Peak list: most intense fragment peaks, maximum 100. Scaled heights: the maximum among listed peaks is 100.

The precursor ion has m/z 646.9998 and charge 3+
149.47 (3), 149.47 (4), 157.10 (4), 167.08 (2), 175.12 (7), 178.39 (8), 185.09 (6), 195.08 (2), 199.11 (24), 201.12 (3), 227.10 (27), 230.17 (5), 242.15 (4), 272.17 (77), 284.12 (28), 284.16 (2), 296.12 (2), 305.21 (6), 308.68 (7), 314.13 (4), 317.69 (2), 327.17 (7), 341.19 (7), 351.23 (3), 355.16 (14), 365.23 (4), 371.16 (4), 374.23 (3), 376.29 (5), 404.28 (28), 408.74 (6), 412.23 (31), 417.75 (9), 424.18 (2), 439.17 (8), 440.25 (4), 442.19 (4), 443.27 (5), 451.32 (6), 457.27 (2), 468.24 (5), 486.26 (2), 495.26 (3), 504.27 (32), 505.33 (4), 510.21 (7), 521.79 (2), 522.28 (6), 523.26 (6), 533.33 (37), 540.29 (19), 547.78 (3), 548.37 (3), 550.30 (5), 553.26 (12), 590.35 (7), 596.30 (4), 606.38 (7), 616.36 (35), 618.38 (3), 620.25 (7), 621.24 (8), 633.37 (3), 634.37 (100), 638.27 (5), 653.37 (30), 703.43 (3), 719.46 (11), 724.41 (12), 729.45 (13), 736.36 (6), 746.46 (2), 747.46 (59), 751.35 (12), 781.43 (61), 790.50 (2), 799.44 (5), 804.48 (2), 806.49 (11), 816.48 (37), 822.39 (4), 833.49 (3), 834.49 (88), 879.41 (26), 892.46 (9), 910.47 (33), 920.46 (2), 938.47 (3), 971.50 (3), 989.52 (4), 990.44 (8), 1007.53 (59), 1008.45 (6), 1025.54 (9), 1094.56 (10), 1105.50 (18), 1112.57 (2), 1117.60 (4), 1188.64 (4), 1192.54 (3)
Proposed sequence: [TMTpro]-VETLSPEGALQAS[Phospho]PR
Confidence: 99%
Modified residues: a TMTpro tag on the N-terminus and phosphorylation on S13; Monoisotopic mass: 1937.9784 Da; Mass error: -0.4 ppm; Backbone bonds with an ion: 14 of 14; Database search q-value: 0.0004; Organism: Mus musculus; Observed mass: 1937.978 Da; Order not fixed by the main ion series: none
Annotation: 175.12 is y1+; 272.17 is y2+; 439.17 is y3+; 510.21 is y4+; 638.27 is y5+; 751.35 is y6+; 822.39 is y7+; 879.41 is y8+; 1008.45 is y9+; 1105.50 is y10+; 553.26 is y10++; 1192.54 is y11+; 404.28 is b1+; 533.33 is b2+; 634.37 is b3+; 747.46 is b4+; 834.49 is b5+; 1117.60 is b8+; 1188.64 is b9+; 341.19 is y3-H3PO4+; 412.23 is y4-H3PO4+; 540.29 is y5-H3PO4+; 620.25 is y5-H2O+; 621.24 is y5-NH3+; 653.37 is y6-H3PO4+; 724.41 is y7-H3PO4+; 781.43 is y8-H3PO4+; 910.47 is y9-H3PO4+; 990.44 is y9-H2O+; 1007.53 is y10-H3PO4+; 504.27 is y10-H3PO4++; 1094.56 is y11-H3PO4+; 547.78 is y11-H3PO4++; 616.36 is b3-H2O+; 729.45 is b4-H2O+; 816.48 is b5-H2O+; 376.29 is a1+; 505.33 is a2+; 606.38 is a3+; 719.46 is a4+; 806.49 is a5+; 157.10 is internal SP-CO; 167.08 is internal SP-H2O; 185.09 is internal SP; 199.11 is internal PE-CO; 201.12 is internal LS; 227.10 is internal PE; 242.15 is internal LQ; 284.12 is internal PEG; 296.12 is internal SPE-H2O; 314.13 is internal SPE; 355.16 is internal PEGA; 371.16 is internal SPEG; 468.24 is internal PEGAL; 596.30 is internal PEGALQ; 305.21 is cleaved tag

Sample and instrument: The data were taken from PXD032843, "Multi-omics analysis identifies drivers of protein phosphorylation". The sample under study is from Mus musculus. Experimental condition: strain: Collaborative Cross strains (mixed in multiplex); material: kidney; treatment: fasted 6 hours; extract: Fe-NTA phosphopeptide enrichment; multiplexed samples: male and female mice of 58 Collaborative Cross strains plus pooled reference. Protease used: trypsin. Spectra were acquired by HCD fragmentation.